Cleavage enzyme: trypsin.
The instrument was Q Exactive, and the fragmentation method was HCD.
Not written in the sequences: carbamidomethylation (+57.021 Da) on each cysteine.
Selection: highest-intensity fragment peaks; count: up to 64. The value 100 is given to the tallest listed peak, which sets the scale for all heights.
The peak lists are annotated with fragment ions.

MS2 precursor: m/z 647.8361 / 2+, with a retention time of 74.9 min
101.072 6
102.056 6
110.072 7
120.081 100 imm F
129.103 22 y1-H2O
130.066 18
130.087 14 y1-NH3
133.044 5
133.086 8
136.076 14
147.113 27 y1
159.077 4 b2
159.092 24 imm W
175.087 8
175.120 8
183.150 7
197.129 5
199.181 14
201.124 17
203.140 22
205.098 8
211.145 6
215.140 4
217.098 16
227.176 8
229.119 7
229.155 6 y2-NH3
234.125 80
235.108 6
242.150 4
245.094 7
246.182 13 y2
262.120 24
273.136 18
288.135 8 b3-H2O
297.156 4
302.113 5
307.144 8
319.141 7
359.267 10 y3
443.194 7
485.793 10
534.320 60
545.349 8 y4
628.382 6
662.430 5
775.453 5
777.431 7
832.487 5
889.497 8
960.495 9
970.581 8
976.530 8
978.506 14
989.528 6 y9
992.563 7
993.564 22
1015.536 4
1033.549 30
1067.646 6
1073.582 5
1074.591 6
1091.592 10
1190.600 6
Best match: GTFGSGWGWLVK
Chance of being right: 0.95
Other candidates: none close
Formula: C63H87N15O15
Precursor mass error: +5.4 ppm
Share of listed intensity explained: 29%
Cleavages seen: 6 of 11
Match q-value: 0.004
Neutral mass: 1293.658 Da
Termini: one end was not made by the enzyme
Order not fixed by the main ion series: G1-T2, G4-G8